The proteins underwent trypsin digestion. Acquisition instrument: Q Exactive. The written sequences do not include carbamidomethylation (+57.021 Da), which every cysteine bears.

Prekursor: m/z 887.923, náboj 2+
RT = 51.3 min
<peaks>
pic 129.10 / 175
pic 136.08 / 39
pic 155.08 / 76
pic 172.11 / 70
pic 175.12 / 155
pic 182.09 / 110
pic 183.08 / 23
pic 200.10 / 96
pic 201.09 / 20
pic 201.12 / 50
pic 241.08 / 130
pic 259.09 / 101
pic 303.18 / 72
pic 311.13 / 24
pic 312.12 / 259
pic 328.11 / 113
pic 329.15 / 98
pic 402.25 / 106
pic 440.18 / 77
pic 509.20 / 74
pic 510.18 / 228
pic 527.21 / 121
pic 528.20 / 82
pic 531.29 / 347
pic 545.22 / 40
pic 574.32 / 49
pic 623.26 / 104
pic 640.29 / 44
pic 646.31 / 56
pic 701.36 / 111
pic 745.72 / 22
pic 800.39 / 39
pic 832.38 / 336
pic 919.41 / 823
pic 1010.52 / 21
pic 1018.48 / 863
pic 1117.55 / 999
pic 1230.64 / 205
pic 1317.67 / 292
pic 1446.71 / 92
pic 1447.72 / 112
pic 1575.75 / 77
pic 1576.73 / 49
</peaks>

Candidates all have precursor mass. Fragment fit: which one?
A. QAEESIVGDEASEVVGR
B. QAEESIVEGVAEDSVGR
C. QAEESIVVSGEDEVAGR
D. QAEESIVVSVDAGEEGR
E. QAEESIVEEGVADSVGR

QAEESIVVSGEDEVAGR, candidate C.

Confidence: confident, 99%
Ion assignments: {"y1": 175.12, "y3": 303.18, "y4": 402.25, "y5": 531.29, "y6": 646.31, "y8": 832.38, "y9": 919.41, "y10": 1018.48, "y11": 1117.55, "y12": 1230.64, "y13": 1317.67, "y14": 1446.71, "y15": 1575.75, "b2": 200.10, "b3": 329.15, "b5": 545.22, "b2-H2O": 182.09, "b2-NH3": 183.08, "b3-H2O": 311.13, "b3-NH3": 312.12, "b4-H2O": 440.18, "b5-H2O": 527.21, "b5-NH3": 528.20, "b6-H2O": 640.29, "a2": 172.11, "internal AE": 201.09, "internal SI": 201.12, "internal EE-H2O": 241.08, "internal EE": 259.09, "y14 M+1": 1447.72}